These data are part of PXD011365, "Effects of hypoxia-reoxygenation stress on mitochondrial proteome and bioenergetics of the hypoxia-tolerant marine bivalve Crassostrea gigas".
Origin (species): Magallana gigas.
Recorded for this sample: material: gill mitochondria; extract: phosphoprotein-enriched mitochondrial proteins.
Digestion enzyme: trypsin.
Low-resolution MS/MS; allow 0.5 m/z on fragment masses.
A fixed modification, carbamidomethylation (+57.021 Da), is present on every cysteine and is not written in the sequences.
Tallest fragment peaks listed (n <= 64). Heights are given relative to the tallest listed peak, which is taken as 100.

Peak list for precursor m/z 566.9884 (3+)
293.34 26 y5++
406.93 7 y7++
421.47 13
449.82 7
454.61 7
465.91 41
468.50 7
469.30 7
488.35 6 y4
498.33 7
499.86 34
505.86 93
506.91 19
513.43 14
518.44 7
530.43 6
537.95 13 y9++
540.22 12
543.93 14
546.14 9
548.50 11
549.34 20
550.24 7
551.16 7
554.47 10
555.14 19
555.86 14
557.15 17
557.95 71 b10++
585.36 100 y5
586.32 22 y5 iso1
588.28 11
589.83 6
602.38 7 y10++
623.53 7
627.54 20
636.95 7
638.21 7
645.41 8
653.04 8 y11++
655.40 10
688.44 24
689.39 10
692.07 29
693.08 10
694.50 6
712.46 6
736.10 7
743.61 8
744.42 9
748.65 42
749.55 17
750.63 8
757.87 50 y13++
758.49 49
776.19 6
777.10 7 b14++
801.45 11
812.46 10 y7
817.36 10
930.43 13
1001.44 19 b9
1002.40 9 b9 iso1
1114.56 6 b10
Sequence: ALPITEYVNIPINNK
ID confidence: 90%
Formula: C78H127N19O23; Precursor mass error: +4.8 ppm; Share of listed intensity explained: 33%; Cleavages seen: 9 of 14; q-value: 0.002; Order not shown by the fragments: A1-L2, P3-I4, Y7-V8, I12-N14